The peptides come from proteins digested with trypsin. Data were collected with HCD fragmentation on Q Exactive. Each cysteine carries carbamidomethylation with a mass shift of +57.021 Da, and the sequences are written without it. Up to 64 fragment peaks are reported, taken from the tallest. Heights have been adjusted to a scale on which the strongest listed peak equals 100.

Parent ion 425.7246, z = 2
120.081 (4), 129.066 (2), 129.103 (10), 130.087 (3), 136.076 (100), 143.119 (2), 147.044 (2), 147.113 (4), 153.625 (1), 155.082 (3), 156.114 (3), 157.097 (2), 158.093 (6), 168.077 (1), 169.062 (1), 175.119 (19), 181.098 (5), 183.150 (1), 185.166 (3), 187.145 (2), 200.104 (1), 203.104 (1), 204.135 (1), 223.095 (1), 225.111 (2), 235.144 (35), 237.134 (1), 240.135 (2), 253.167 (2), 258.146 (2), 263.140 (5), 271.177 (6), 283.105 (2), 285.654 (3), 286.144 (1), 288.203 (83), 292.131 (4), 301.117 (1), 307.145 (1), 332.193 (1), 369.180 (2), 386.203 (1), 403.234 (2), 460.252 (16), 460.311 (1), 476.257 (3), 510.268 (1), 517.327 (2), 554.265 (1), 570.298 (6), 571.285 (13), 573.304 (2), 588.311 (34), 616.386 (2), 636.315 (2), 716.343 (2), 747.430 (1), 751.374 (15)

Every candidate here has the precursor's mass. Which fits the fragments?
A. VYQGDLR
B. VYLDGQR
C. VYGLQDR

A (VYQGDLR).

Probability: 99%
Ions assigned: 175.119 is y1, 288.203 is y2, 403.234 is y3, 460.252 is y4, 588.311 is y5, 751.374 is y6, 263.140 is b2, 158.093 is y1-NH3, 271.177 is y2-NH3, 386.203 is y3-NH3, 570.298 is y5-H2O, 571.285 is y5-NH3, 285.654 is y5-H2O 2+, 286.144 is y5-NH3 2+, 235.144 is a2, 292.131 is internal YQ, 301.117 is internal QGD, 136.076 is imm(Y)